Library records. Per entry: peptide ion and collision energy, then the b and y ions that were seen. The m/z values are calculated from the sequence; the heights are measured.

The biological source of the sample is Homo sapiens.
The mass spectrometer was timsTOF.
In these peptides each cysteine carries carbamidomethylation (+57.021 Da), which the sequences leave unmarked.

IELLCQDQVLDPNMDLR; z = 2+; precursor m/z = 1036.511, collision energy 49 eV
- 243.134	319 "b(2)"
- 288.203	556 "y(2)"
- 356.218	609 "b(3)"
- 403.230	828 "y(3)"
- 469.302	124 "b(4)"
- 534.270	165 "y(4)"
- 629.333	136 "b(5)"
- 648.313	112 "y(5)"
- 745.366	999 "y(6)"
- 757.391	213 "b(6)"
- 860.393	443 "y(7)"
- 973.477	284 "y(8)"
- 1072.546	319 "y(9)"
- 1099.545	355 "b(9)"
- 1200.604	225 "y(10)"
- 1315.631	325 "y(11)"
- 1327.656	307 "b(11)"

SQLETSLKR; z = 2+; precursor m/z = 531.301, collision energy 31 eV
- 216.098	224 "b(2)"
- 303.214	316 "y(2)"
- 329.182	268 "b(3)"
- 416.298	203 "y(3)"
- 458.225	115 "b(4)"
- 503.330	201 "y(4)"
- 559.272	90 "b(5)"
- 604.378	999 "y(5)"
- 646.304	136 "b(6)"
- 733.420	916 "y(6)"
- 759.388	145 "b(7)"
- 846.504	651 "y(7)"
- 974.563	118 "y(8)"

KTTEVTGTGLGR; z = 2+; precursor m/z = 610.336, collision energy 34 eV
- 331.198	306 "b(3)"
- 402.246	462 "y(4)"
- 460.240	414 "b(4)"
- 559.309	344 "b(5)"
- 560.315	698 "y(6)"
- 660.356	188 "b(6)"
- 661.363	999 "y(7)"
- 760.431	333 "y(8)"
- 818.425	48 "b(8)"
- 875.447	118 "b(9)"
- 889.474	258 "y(9)"
- 990.521	424 "y(10)"
- 1091.569	242 "y(11)"